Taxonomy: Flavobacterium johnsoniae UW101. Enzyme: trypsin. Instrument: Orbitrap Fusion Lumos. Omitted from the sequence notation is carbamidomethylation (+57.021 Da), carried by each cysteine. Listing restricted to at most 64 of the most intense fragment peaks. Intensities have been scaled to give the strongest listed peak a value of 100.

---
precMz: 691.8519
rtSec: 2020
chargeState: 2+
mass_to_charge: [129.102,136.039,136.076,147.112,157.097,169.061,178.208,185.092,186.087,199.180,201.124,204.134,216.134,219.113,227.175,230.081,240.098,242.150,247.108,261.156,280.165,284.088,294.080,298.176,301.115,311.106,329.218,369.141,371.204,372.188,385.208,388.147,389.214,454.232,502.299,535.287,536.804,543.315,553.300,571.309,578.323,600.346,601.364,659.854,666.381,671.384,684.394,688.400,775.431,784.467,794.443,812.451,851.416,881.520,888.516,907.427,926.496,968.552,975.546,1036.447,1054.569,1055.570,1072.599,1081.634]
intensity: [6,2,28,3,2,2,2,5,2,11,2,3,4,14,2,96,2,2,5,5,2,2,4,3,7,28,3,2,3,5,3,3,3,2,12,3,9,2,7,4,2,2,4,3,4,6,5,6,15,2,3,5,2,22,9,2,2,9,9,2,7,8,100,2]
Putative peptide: YM(ox)PSLSSVLQNK (0.99)
Molecular formula: C60H99N15O20S; Mass error: -1.4 ppm; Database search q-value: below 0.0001; Protein: Proprotein convertase, P (Fjoh_0798, A5FLU4); Location: 493-504; Residues the ladder does not order: Y1-M2
Annotated peaks: {"y1": 147.11, "y2": 261.16, "y3": 389.21, "y4": 502.30, "y5": 601.36, "y6": 688.40, "y7": 775.43, "y8": 888.52, "y9": 975.55, "y10": 1072.60, "y10^2+": 536.80, "b2": 311.11, "y1-18": 129.10, "y3-18": 371.20, "y3-17": 372.19, "y10-17": 1055.57, "b2-64": 247.11, "prec-64^2+": 659.85, "int. PS-28": 157.10, "int. PS": 185.09, "int. SL": 201.12, "int. LQ": 242.15, "int. PSL-18": 280.17, "int. PSL": 298.18, "int. PSLS": 385.21, "int. PSLSSV": 571.31, "Imm-Y": 136.08}
Probable second peptide in the scan: GQDLSPIAASPVAR, 2+, precursor 691.37. Ions: b2 186.09, b3 301.12, y6 600.35, y7 671.38, y8 784.47, y9 881.52, y10 968.55, y11 1081.63